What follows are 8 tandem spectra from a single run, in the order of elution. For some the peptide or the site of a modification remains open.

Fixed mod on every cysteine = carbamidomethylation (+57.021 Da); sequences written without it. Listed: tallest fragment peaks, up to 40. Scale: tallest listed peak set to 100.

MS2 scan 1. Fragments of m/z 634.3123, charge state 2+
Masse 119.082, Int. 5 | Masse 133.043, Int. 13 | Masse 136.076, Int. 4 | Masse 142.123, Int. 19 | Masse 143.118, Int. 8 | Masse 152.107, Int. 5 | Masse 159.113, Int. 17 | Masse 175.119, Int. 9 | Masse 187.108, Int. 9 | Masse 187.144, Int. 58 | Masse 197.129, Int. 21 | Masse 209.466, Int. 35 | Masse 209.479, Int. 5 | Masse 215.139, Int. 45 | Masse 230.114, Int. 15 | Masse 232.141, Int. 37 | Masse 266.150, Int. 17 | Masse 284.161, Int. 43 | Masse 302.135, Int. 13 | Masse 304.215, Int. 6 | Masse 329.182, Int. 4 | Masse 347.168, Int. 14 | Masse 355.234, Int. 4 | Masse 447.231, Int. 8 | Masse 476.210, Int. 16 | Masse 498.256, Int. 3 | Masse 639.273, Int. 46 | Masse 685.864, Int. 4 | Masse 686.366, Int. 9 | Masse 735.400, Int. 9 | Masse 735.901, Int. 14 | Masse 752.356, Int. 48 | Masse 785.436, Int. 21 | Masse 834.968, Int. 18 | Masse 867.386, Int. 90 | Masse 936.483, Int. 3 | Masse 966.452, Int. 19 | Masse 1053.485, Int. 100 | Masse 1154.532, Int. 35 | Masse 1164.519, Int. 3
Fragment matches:
| m/z | ion |
|---|---|
| 175.119 | y1 |
| 232.141 | y2 |
| 347.168 | y3 |
| 476.210 | y4 |
| 639.273 | y5 |
| 752.356 | y6 |
| 867.386 | y7 |
| 966.452 | y8 |
| 1053.485 | y9 |
| 1154.532 | y10 |
| 215.139 | b2 |
| 197.129 | b2-H2O |
| 284.161 | b3-H2O |
| 498.256 | b5-H2O |
| 187.144 | a2 |
| 159.113 | int. SV-CO |
| 187.108 | int. SV |
| 302.135 | int. SVD |
| 136.076 | imm Y |
Suggested sequence: ITSVDLYEN(deam)GR
ID confidence: 0.99

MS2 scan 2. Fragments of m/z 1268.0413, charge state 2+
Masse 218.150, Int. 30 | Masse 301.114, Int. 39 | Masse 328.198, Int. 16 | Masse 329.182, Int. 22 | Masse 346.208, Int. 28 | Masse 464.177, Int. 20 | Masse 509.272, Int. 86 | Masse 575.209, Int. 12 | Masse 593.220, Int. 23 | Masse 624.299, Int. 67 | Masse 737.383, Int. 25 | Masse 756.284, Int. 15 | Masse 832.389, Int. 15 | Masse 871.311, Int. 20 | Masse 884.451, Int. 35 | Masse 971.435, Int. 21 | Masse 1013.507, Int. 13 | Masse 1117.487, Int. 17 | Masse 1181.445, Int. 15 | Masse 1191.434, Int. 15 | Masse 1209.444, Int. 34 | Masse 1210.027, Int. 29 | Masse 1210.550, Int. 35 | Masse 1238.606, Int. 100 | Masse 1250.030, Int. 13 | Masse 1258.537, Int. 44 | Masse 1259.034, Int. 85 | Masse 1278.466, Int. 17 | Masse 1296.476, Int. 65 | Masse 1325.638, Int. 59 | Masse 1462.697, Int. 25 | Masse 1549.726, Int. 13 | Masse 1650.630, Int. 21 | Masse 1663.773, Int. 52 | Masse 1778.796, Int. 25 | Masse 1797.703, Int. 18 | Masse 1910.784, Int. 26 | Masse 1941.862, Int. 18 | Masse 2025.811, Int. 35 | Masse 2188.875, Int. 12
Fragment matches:
| m/z | ion |
|---|---|
| 218.150 | y2 |
| 346.208 | y3 |
| 509.272 | y4 |
| 624.299 | y5 |
| 737.383 | y6 |
| 884.451 | y7 |
| 1238.606 | y10 |
| 1325.638 | y11 |
| 1462.697 | y12 |
| 1549.726 | y13 |
| 1663.773 | y15 |
| 832.389 | y15²⁺ |
| 1778.796 | y16 |
| 1941.862 | y17 |
| 971.435 | y17²⁺ |
| 1117.487 | y19²⁺ |
| 1210.027 | y21²⁺ |
| 301.114 | b3 |
| 464.177 | b4 |
| 593.220 | b5 |
| 756.284 | b6 |
| 871.311 | b7 |
| 1209.444 | b11 |
| 1296.476 | b12 |
| 1650.630 | b15 |
| 1797.703 | b16 |
| 1910.784 | b17 |
| 2025.811 | b18 |
| 2188.875 | b19 |
| 328.198 | y3-H2O |
| 329.182 | y3-NH3 |
| 575.209 | b5-H2O |
| 1191.434 | b11-H2O |
| 1278.466 | b12-H2O |
| 1181.445 | a11 |
| 1258.537 | prec-H2O²⁺ |
| 1259.034 | prec-NH3²⁺ |
Suggested sequence: N(deam)GQYEYDGGSHSPQEFIDYQAK as its M+1 isotope
ID confidence: 0.90

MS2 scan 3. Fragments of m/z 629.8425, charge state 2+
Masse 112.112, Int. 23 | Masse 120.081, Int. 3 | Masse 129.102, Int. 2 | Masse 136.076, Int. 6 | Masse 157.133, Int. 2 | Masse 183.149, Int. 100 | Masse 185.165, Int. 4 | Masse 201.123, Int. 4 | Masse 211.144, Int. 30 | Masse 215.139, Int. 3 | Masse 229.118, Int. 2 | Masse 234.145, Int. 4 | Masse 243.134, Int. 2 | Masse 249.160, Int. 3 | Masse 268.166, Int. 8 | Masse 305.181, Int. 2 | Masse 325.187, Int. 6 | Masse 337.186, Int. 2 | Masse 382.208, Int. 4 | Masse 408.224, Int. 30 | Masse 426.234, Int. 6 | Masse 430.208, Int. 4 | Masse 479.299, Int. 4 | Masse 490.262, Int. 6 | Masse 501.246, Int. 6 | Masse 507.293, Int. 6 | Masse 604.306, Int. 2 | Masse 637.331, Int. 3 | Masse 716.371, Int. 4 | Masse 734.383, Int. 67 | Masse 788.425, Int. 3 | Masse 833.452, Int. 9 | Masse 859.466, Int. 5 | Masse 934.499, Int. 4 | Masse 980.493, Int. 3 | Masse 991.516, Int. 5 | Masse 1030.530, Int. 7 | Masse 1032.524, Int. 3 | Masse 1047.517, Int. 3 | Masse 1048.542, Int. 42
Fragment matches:
| m/z | ion |
|---|---|
| 234.145 | y2 |
| 305.181 | y3 |
| 490.262 | y5 |
| 637.331 | y6 |
| 734.383 | y7 |
| 833.452 | y8 |
| 934.499 | y9 |
| 991.516 | y10 |
| 1048.542 | y11 |
| 211.144 | b2 |
| 268.166 | b3 |
| 325.187 | b4 |
| 426.234 | b5 |
| 129.102 | y1-H2O |
| 716.371 | y7-H2O |
| 1030.530 | y11-H2O |
| 408.224 | b5-H2O |
| 507.293 | b6-H2O |
| 183.149 | a2 |
| 201.123 | int. TV |
| 430.208 | int. PFGQ |
| 501.246 | int. PFGQA |
| 120.081 | imm F |
Suggested sequence: (+26)-ALGGTVPFGQASK
ID confidence: 0.80
Not ruled out: none of these, probability 0.20

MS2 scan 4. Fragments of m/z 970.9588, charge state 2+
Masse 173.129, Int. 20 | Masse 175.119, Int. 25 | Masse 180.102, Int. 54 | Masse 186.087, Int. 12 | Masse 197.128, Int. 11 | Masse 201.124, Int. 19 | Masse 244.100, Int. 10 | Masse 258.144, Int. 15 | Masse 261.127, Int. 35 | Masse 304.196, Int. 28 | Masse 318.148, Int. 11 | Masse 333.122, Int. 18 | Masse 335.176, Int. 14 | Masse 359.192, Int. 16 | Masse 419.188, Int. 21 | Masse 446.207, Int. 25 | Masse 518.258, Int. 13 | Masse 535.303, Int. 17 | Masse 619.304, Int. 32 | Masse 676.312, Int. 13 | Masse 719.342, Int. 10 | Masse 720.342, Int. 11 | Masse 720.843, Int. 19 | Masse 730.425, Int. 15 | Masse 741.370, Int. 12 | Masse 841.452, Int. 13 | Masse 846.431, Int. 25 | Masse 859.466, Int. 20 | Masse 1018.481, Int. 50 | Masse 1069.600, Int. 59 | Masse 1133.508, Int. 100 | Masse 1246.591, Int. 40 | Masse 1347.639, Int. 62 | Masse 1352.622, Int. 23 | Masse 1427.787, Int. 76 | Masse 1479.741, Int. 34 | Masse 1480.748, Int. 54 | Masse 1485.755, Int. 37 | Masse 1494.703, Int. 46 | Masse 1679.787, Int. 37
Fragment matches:
| m/z | ion |
|---|---|
| 175.119 | y1 |
| 419.188 | y3 |
| 518.258 | y4 |
| 619.304 | y5 |
| 846.431 | y7 |
| 1018.481 | y9 |
| 1133.508 | y10 |
| 1246.591 | y11 |
| 1347.639 | y12 |
| 1494.703 | y13 |
| 1679.787 | y15 |
| 261.127 | b2 |
| 318.148 | b3 |
| 446.207 | b4 |
| 197.128 | b2-CH4SO |
| 676.312 | b6-H2O |
| 173.129 | int. TV-CO |
| 186.087 | int. GQ |
| 201.124 | int. TV |
| 333.122 | int. M(ox)GQ |
Suggested sequence: LM(ox)GQFTIDGDNLTVDER as its M+1 isotope
ID confidence: 0.99

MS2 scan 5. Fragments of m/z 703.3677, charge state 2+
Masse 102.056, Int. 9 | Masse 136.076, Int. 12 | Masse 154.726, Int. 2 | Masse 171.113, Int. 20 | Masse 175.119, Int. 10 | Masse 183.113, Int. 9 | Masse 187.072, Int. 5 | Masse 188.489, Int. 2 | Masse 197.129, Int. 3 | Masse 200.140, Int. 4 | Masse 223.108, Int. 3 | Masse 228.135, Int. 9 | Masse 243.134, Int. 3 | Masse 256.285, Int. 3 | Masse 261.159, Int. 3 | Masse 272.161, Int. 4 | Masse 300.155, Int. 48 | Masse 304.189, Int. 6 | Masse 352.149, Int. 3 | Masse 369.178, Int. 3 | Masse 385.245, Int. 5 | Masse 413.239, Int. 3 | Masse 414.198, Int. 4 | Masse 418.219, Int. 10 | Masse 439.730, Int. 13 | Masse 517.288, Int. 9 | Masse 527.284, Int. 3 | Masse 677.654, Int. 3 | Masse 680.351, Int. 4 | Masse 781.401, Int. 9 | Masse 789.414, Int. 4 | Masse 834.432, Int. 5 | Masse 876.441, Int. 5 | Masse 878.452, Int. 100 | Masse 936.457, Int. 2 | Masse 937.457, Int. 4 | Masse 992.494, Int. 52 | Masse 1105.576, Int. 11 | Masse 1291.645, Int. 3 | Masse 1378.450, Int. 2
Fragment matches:
| m/z | ion |
|---|---|
| 175.119 | y1 |
| 418.219 | y3 |
| 517.288 | y4 |
| 680.351 | y5 |
| 781.401 | y6 |
| 878.452 | y7 |
| 439.730 | y7²⁺ |
| 992.494 | y8 |
| 1105.576 | y9 |
| 1291.645 | y11 |
| 171.113 | b2 |
| 300.155 | b3 |
| 413.239 | b4 |
| 527.284 | b5 |
| 272.161 | a3 |
| 385.245 | a4 |
| 187.072 | int. GE |
| 200.140 | int. IN-CO |
| 228.135 | int. IN |
| 243.134 | int. EI |
| 414.198 | int. GEIN |
| 102.056 | imm E |
| 136.076 | imm Y |
Suggested sequence: LGEINPTYVGWR as its M+1 isotope
ID confidence: 0.99

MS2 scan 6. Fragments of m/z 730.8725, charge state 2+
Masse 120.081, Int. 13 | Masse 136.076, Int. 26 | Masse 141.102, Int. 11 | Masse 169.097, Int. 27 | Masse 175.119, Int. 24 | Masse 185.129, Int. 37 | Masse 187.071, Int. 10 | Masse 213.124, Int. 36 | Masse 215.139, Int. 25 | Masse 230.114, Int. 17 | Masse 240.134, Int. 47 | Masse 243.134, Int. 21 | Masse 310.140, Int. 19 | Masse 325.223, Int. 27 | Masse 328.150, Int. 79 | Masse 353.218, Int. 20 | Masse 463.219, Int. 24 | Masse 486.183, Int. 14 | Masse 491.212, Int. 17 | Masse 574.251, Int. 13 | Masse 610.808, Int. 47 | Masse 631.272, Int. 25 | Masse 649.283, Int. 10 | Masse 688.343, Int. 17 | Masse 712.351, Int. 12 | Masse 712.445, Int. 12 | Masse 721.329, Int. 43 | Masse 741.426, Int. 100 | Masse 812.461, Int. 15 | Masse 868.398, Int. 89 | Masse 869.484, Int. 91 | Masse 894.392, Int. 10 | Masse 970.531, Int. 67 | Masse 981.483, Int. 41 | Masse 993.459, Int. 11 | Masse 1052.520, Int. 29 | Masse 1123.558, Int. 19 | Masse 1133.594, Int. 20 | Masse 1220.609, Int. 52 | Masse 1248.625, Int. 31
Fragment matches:
| m/z | ion |
|---|---|
| 175.119 | y1 |
| 741.426 | y7 |
| 812.461 | y8 |
| 869.484 | y9 |
| 970.531 | y10 |
| 1133.594 | y11 |
| 1248.625 | y12 |
| 213.124 | b2 |
| 328.150 | b3 |
| 491.212 | b4 |
| 649.283 | b6 |
| 310.140 | b3-H2O |
| 574.251 | b5-H2O |
| 631.272 | b6-H2O |
| 185.129 | a2 |
| 463.219 | a4 |
| 141.102 | int. AP-CO |
| 169.097 | int. AP |
| 215.139 | int. EI-CO |
| 230.114 | int. TGA |
| 243.134 | int. EI |
| 136.076 | imm Y |
Suggested sequence: (+26)-VSDYTGAPEILGGR
ID confidence: 0.85
Not ruled out: none of these, probability 0.15

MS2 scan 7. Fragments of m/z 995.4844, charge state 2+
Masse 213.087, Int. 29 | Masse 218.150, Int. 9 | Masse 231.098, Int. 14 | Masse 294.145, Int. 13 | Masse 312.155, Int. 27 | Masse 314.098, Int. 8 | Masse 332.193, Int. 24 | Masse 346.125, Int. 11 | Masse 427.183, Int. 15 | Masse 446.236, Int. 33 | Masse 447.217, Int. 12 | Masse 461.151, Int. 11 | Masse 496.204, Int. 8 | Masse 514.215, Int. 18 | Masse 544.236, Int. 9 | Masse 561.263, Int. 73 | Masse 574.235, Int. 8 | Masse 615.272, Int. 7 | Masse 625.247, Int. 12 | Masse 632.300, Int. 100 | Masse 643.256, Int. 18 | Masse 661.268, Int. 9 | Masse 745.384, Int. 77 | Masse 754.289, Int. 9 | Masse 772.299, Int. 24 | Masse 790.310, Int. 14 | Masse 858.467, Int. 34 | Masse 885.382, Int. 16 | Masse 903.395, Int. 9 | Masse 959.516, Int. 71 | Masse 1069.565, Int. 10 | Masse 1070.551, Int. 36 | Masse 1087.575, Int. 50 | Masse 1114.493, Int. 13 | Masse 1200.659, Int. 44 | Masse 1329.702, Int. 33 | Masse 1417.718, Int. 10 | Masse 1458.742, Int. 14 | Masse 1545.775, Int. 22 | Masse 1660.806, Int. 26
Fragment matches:
| m/z | ion |
|---|---|
| 218.150 | y2 |
| 332.193 | y3 |
| 447.217 | y4 |
| 561.263 | y5 |
| 632.300 | y6 |
| 745.384 | y7 |
| 858.467 | y8 |
| 959.516 | y9 |
| 1087.575 | y10 |
| 1200.659 | y11 |
| 1329.702 | y12 |
| 1458.742 | y13 |
| 1545.775 | y14 |
| 1660.806 | y15 |
| 231.098 | b2 |
| 661.268 | b6 |
| 790.310 | b7 |
| 903.395 | b8 |
| 544.236 | y5-NH3 |
| 615.272 | y6-NH3 |
| 1069.565 | y10-H2O |
| 1070.551 | y10-NH3 |
| 213.087 | b2-H2O |
| 312.155 | b3-H2O |
| 427.183 | b4-H2O |
| 514.215 | b5-H2O |
| 643.256 | b6-H2O |
| 772.299 | b7-H2O |
| 885.382 | b8-H2O |
| 1114.493 | b10-H2O |
| 346.125 | int. SEE |
| 461.151 | int. DSEE |
Suggested sequence: ETVDSEELQTLLANN(deam)NAK
ID confidence: 0.60
Not ruled out: ETVDSEELQTLLAN(deam)NNAK, probability 0.35

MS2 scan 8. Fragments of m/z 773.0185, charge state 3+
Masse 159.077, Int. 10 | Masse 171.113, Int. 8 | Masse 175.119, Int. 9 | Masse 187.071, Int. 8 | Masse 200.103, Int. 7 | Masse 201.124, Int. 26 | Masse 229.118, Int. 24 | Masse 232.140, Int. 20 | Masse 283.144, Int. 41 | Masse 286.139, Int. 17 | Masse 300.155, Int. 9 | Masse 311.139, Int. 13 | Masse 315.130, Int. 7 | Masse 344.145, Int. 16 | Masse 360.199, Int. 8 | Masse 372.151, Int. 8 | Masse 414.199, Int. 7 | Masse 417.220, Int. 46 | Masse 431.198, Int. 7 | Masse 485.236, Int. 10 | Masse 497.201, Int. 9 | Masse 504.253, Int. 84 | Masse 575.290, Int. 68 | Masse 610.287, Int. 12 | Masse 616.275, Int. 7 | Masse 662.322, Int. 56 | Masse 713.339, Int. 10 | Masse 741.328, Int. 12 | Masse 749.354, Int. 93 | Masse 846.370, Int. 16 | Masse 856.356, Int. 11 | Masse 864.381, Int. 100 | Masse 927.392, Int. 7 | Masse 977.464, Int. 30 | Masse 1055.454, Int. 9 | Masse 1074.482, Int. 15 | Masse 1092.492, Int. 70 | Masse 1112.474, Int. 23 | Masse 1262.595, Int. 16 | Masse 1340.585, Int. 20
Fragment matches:
| m/z | ion |
|---|---|
| 175.119 | y1 |
| 232.140 | y2 |
| 360.199 | y3 |
| 417.220 | y4 |
| 504.253 | y5 |
| 575.290 | y6 |
| 662.322 | y7 |
| 749.354 | y8 |
| 864.381 | y9 |
| 977.464 | y10 |
| 1092.492 | y11 |
| 1262.595 | y13 |
| 311.139 | b2 |
| 497.201 | b4 |
| 610.287 | b5 |
| 741.328 | b6 |
| 856.356 | b7 |
| 927.392 | b8 |
| 1055.454 | b9 |
| 1112.474 | b10 |
| 1340.585 | b12 |
| 846.370 | y9-H2O |
| 1074.482 | y11-H2O |
| 283.144 | a2 |
| 159.077 | int. SA |
| 171.113 | int. GI |
| 187.071 | int. N(deam)A |
| 200.103 | int. AQ |
| 201.124 | int. ID-CO |
| 229.118 | int. ID |
| 286.139 | int. GID |
| 300.155 | int. N(deam)AL |
| 315.130 | int. DAQ |
| 344.145 | int. DLD |
| 372.151 | int. DAQG |
| 414.199 | int. QGID |
| 431.198 | int. N(deam)ALM |
Suggested sequence: FYN(deam)ALMDAQGIDLDSSASGQGR
ID confidence: 0.99

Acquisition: The sample derives from Synechocystis sp. PCC 6803 substr. GT-I. Bead-beating lysis in 8 M urea/TEAB, DTT/CAA reduction-alkylation, Lys-C then trypsin digestion, C18 Sep-Pak cleanup; nanoLC on 50 cm C18 column, 90 min gradient, Q Exactive HF data-dependent Top 8 acquisition. Sample conditions: strain: PCC 6803 substrain GT-I; material: cells; medium: BG-11; setting: turbidostat photobioreactor, artificial day-night light regime, 7% CO2. Proteins were subjected to digestion with trypsin. Instrument: Q Exactive HF; fragmentation: HCD.